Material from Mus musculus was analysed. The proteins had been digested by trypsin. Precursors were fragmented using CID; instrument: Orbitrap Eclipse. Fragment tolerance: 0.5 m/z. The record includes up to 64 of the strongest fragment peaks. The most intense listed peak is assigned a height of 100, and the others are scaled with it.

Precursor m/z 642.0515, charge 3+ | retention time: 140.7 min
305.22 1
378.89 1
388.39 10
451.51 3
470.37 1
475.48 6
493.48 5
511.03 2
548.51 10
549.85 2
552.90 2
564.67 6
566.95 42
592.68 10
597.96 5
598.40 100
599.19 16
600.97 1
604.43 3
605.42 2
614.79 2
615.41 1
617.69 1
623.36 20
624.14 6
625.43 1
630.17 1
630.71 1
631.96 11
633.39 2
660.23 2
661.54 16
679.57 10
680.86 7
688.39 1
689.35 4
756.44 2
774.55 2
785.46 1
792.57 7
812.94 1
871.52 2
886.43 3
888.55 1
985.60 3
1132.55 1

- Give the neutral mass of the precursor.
  In daltons, 1923.133, from (m/z − 1.00728) × 3.

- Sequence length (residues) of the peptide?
  Its length is 12 residues.

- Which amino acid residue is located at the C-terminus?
  Leucine or isoleucine, written L/I.

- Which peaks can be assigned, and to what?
  564.67: y(2) | 679.57: y(3) | 792.57: y(4) | 475.48: b(2) | 756.44: b(5) | 985.60: b(7) | 493.48: b(7)^2+ | 566.95: b(8)^2+ | 623.36: b(9)^2+ | 680.86: b(10)^2+ | 661.54: y(3)-H2O

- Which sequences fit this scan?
  [TMTpro]-GIPALDNFLDK[TMTpro]L (confident, 99%)

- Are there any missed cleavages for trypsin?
  Missed cleavage count: 1; located after K11.

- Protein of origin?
  Elongation factor 2 (Eef2, P58252), residues 847 to 858.

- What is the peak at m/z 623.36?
  Assignment for m/z 623.36: b(9)^2+, i.e. the first 9 residues (GIPALDNFL), charge 2+.